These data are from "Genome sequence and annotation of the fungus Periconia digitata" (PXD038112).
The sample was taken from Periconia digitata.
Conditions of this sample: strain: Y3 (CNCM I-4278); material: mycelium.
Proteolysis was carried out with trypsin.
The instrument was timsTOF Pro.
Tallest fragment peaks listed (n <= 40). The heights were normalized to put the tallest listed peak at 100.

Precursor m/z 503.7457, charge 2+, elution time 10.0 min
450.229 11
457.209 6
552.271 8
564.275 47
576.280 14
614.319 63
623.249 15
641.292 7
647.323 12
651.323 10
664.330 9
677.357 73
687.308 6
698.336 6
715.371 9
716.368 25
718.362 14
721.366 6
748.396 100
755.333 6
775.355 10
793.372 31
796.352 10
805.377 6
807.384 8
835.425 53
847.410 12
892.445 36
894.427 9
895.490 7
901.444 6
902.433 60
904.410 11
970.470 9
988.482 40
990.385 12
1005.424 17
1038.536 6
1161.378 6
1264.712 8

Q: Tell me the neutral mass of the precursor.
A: 1005.477 Da, where the mass equals 2 times (m/z − 1.00728).

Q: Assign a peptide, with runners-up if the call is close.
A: NGSALNTMAK (99%)

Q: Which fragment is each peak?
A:
450.229 → y4
564.275 → y5
677.357 → y6
748.396 → y7
835.425 → y8
892.445 → y9

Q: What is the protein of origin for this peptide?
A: Aconitate hydratase, mitochondrial (PDIGIT_LOCUS11642, A0A9W4UKW9), residues 768 to 777.

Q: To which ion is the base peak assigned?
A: For m/z 748.396, the assignment is y7: the last 7 residues (ALNTMAK), charge 1+.

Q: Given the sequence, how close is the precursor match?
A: m/z (calc) = 503.7529; error = -14.4 ppm.